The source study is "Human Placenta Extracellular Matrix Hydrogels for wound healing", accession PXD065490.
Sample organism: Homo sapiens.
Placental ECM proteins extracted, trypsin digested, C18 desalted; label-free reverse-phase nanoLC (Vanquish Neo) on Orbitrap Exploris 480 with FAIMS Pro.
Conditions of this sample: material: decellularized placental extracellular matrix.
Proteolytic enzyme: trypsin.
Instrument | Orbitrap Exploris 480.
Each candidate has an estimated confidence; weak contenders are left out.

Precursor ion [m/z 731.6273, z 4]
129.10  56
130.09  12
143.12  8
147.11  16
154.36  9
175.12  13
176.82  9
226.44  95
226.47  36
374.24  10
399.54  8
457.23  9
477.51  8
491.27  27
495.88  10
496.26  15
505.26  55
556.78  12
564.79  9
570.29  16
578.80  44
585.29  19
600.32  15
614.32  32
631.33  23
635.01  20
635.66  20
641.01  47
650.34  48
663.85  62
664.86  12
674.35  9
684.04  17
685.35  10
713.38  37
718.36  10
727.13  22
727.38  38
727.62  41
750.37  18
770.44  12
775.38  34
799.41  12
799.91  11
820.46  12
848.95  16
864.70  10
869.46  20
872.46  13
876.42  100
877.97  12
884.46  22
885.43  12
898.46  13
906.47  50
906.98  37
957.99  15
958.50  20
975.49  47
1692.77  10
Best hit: QDRSKGTVHFAVVITDGHVTGSPC[+57.0215]GGIK [99%]
Mods: carbamidomethylation on C24 | Chemical formula: C125H203N39O40S | Precursor mass error: +1.0 ppm | Intensity explained: 63% | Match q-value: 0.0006 | Source protein: Collagen alpha-2(VI) chain (COL6A2, P12110) | Protein positions: 147-174 | Species: Homo sapiens | Stretches of unproven order: Q1-V8, I14-T15, P23-C24, G25-I27
Fragment matches:
| m/z | ion |
|---|---|
| 129.10 | y1-18 |
| 130.09 | y1-17 |
| 147.11 | y1 |
| 374.24 | y4 |
| 496.26 | b9-18(2+) |
| 505.26 | b9(2+) |
| 556.78 | y11(2+) |
| 570.29 | b10-17(2+) |
| 578.80 | b10(2+) |
| 585.29 | y12(2+) |
| 614.32 | b11(2+) |
| 631.33 | y6 |
| 650.34 | b18(3+) |
| 663.85 | b12(2+) |
| 713.38 | b13(2+) |
| 718.36 | y7 |
| 727.13 | precursor-18(4+) |
| 727.38 | precursor-17(4+) |
| 727.62 | precursor-17(4+)+i |
| 775.38 | y8 |
| 799.41 | y16(2+) |
| 820.46 | b15(2+) |
| 848.95 | y17(2+) |
| 869.46 | b16-17(2+) |
| 872.46 | b8 |
| 876.42 | y9 |
| 877.97 | b16(2+) |
| 884.46 | y18(2+) |
| 906.47 | b17(2+) |
| 957.99 | y19(2+) |
| 975.49 | y10 |